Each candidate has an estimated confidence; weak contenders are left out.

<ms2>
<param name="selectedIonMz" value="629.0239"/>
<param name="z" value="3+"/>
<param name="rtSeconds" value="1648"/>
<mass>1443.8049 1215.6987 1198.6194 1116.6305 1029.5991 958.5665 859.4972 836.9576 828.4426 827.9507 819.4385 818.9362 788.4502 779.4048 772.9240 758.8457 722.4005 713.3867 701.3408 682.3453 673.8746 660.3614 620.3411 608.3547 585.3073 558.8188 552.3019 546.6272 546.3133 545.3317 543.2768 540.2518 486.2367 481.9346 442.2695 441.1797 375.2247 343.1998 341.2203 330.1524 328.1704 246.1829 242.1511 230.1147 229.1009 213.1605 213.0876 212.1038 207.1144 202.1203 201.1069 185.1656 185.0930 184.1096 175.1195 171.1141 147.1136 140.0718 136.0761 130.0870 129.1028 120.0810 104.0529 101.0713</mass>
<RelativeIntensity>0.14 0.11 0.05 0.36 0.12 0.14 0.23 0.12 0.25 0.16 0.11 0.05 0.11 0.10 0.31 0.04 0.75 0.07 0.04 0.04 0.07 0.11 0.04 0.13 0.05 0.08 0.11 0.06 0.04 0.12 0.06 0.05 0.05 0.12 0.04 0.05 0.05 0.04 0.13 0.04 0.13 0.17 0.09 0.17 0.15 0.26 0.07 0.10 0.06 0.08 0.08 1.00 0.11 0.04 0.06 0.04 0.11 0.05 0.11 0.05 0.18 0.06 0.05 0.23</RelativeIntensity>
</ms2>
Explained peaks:
147.1136,y(1) +K
246.1829,y(2) +V
375.2247,y(3) +E
545.3317,y(5) +GI
660.3614,y(6) +D
788.4502,y(7) +K
859.4972,y(8) +A
958.5665,y(9) +V
1029.5991,y(10) +A
1116.6305,y(11) +S
558.8188,y(11)²⁺
1215.6987,y(12) +V
608.3547,y(12)²⁺
673.8746,y(13)²⁺ +M
1443.8049,y(14) +P
722.4005,y(14)²⁺
772.9240,y(15)²⁺ +T
836.9576,y(16)²⁺ +Q
213.1605,b(2) +VI
341.2203,b(3) +Q
442.2695,b(4) +T
129.1028,y(1)-H2O
130.0870,y(1)-NH3
827.9507,y(16)-H2O²⁺
828.4426,y(16)-NH3²⁺
185.1656,a(2)
171.1141,int(AV)
201.1069,int(PM-CO)
202.1203,int(QT-CO)
212.1038,int(QT-H2O)
229.1009,int(PM)
230.1147,int(QT)
242.1511,int(IQ)
328.1704,int(PMV)
330.1524,int(TPM)
343.1998,int(IQT)
585.3073,int(PMVSAV)
101.0713,imm. Q
104.0529,imm. M
Candidate peptides:
1. VIQTPMVSAVAKDGIEVK: secure, 99%
PTMs: none; Intensity explained: 80%; Backbone bonds with an ion: 15 of 17; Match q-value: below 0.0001

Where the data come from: Sampled organism(s): Desulfofundulus sp. TPOSR. Sample details: strain: TPOSR (DSM 110707); genome: GCF_011393055.1; material: cells; treatment: lactate (20 mM) as electron donor; time: mid-exponential phase. Cleavage enzyme: trypsin. The instrument in this experiment was Orbitrap Exploris 480; ions were fragmented by HCD.